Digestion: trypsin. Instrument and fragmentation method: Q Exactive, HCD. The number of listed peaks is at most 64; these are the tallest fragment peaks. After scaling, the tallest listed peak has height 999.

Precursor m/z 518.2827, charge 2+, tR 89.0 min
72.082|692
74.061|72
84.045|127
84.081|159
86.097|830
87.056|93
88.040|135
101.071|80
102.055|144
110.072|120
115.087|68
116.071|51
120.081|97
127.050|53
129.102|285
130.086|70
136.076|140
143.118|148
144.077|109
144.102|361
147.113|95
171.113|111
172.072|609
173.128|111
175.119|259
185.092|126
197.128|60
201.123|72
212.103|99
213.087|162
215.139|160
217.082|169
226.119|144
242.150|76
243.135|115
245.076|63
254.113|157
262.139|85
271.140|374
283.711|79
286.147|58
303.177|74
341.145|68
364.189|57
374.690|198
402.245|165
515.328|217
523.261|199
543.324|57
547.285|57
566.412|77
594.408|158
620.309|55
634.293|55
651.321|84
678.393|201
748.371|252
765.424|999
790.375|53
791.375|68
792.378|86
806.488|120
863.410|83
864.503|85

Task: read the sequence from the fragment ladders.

Since the precursor at m/z 518.2827 has charge 2+, its neutral mass is 1034.551 Da.

From a start of water plus a proton (19.018), the y ions read from the C-terminal end:
y1 175.119: +156.101 = R
y2 303.177: +128.058 = Q
y3 402.245: +99.068 = V
y4 515.328: +113.083 = L/I
y5 678.393: +163.065 = Y
y6 765.424: +87.031 = S
Step from the final y ion to the whole peptide (MH+): 270.13 = a gap that could be N + R

b ions read from the N-terminal end; the starting point is a proton (1.007):
b2 172.072: +171.065 = a gap that could be G + N
b3 271.140: +99.068 = V

Partial sequence: <gap 171.065>VSYLVQR. L stands for leucine or isoleucine, which have the same mass.

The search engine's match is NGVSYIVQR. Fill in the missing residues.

- NG: calculated 171.064, observed 171.065
Peptide mass: 1034.551 Da (calculated).

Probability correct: 0.99
Marked peaks: 72.082 is imm(V) | 84.045 is imm(Q-NH3) | 86.097 is imm(L/I) | 87.056 is a1 | 101.071 is imm(Q) | 136.076 is imm(Y) | 144.077 is a2 | 172.072 is b2 | 175.119 is y1 | 254.113 is b3-NH3 | 271.140 is b3 | 303.177 is y2 | 341.145 is b4-NH3 | 364.189 is int SYI | 402.245 is y3 | 515.328 is y4 | 678.393 is y5 | 765.424 is y6